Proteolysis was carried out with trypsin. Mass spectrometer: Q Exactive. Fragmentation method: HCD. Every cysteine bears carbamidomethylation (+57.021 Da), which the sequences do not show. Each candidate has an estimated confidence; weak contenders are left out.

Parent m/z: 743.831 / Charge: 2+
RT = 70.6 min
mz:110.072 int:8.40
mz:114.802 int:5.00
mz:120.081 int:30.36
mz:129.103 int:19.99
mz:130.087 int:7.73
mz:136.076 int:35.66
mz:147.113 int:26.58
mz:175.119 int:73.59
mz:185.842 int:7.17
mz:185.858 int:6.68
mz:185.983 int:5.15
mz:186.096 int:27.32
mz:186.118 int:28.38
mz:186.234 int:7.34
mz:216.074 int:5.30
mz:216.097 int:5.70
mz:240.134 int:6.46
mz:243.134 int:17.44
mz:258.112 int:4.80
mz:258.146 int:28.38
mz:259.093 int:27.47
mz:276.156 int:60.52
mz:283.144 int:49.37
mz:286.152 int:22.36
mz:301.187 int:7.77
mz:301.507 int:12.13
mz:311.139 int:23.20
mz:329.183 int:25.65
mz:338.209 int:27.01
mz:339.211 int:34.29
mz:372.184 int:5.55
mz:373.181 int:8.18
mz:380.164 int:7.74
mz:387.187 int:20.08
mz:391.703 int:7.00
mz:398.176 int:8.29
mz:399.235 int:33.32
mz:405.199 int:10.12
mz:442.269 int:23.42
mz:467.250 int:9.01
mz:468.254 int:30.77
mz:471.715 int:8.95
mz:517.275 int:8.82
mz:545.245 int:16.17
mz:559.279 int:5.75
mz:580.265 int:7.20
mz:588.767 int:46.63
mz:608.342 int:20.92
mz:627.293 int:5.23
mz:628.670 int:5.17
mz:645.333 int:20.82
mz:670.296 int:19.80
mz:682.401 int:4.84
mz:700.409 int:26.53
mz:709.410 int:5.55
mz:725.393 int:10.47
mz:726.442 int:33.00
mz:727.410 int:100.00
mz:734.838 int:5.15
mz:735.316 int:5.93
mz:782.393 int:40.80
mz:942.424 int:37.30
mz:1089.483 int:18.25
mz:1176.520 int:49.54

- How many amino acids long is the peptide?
  11 residues long.

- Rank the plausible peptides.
  FYSFCHQENVR
Probability correct: 99%
Competing matches: none in contention

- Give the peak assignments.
  immonium H at 110.072, immonium F at 120.081, immonium Y at 136.076, y(1) at 175.119, a(2) at 283.144, b(2) at 311.139, b(3)-H2O at 380.164, y(6)^2+ at 391.703, b(3) at 398.176, y(7)^2+ at 471.715, y(4) at 517.275, b(4) at 545.245, y(9)^2+ at 588.767, y(5) at 645.333, y(10)^2+ at 670.296, parent-H2O^2+ at 734.838, parent-NH3^2+ at 735.316, y(6) at 782.393, y(7) at 942.424, y(8) at 1089.483, y(9) at 1176.520